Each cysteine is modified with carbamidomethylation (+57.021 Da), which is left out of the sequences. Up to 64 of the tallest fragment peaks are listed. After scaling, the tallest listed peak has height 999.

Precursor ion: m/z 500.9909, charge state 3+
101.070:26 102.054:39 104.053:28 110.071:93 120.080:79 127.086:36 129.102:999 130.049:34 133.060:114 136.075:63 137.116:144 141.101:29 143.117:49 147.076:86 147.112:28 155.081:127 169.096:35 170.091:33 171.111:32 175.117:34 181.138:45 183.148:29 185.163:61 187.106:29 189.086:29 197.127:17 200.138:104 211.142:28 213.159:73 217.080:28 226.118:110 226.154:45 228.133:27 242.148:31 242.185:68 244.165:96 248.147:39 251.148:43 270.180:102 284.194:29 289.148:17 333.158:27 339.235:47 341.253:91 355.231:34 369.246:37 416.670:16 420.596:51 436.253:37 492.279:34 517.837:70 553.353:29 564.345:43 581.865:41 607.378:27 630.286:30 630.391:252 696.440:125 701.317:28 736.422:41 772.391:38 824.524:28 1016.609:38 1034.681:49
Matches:
1. LKPGAPLKPKLNPK (99%)
PTMs: none
Elemental formula: C71H125N19O16
Monoisotopic mass: 1499.9552 Da
Explained intensity: 49%
Bond coverage: 9 of 13
From protein: Filamin-B (FLNB, O75369)
Precursor neutral mass: 1499.951 Da
Order not fixed by the main ion series: L1-K2, P9-N12
Assigned peaks: 129.10 is y1-H2O; 147.11 is y1; 226.12 is internal PGA; 226.15 is y2-H2O; 242.19 is b2; 244.17 is y2; 339.24 is b3; 420.60 is y12^3; 436.25 is internal PGAPL; 517.84 is y9^2; 553.35 is y10^2; 564.35 is b6; 581.87 is y11^2; 630.39 is y12^2; 696.44 is y6; 824.52 is y7; 1034.68 is y9

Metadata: The sample was prepared from Homo sapiens. Protein digestion was performed with trypsin. MS/MS fragmentation: HCD.